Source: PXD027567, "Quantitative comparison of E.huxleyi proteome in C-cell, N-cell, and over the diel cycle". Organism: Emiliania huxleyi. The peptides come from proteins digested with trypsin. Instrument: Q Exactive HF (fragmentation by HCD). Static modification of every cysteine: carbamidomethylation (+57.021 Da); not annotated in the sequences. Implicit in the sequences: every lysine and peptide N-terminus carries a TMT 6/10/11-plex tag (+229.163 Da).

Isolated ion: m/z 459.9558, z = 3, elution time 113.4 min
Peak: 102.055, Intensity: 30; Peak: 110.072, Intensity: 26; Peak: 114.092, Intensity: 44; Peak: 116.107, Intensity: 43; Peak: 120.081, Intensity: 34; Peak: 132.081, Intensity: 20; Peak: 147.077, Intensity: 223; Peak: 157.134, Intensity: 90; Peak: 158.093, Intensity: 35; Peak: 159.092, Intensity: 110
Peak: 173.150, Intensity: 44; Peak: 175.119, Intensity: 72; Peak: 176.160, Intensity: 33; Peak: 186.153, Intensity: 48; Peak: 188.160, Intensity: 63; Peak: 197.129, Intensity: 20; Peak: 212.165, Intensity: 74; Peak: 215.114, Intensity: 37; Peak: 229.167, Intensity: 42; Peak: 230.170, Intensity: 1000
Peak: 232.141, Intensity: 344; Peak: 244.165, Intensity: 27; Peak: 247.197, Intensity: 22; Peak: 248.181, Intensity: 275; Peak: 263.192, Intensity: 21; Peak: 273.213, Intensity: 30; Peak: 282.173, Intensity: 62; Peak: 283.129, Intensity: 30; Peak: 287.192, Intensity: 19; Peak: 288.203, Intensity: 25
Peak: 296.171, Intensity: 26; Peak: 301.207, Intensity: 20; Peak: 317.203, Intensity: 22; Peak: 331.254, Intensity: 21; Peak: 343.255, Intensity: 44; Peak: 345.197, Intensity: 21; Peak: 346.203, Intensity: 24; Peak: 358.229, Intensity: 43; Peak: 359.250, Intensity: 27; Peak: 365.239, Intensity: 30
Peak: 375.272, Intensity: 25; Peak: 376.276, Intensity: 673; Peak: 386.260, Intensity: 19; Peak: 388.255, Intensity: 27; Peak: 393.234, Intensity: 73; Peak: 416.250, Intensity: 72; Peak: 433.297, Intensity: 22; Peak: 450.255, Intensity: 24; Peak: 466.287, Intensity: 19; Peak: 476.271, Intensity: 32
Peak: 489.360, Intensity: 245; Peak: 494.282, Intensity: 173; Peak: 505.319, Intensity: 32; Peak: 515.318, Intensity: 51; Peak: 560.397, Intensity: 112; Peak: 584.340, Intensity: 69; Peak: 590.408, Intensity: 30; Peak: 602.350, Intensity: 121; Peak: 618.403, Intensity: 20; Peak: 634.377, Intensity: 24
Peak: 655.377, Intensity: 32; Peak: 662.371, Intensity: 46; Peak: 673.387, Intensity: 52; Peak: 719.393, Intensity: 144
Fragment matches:
230.170	tag ion
359.250	y1-NH3+
365.239	a1+
376.276	y1+
393.234	b1+
466.287	a2+
476.271	b2-H2O+
489.360	y2+
494.282	b2+
560.397	y3+
634.377	a4+
662.371	b4+
719.393	b5+
Peptide call: YTPAGVALK, high
Modified residues: only the fixed ones; Molecular formula: C59[13C]8H110N12[15N]2O16; Theoretical neutral mass: 1376.8433 Da; Error: +1.6 ppm; Intensity explained: 48%; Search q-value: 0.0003; Protein match: Flavin-containing monooxygenase (EMIHUDRAFT_413815, R1CZQ0); Protein positions: 334-342; Species: Emiliania huxleyi; Measured neutral mass: 1376.846 Da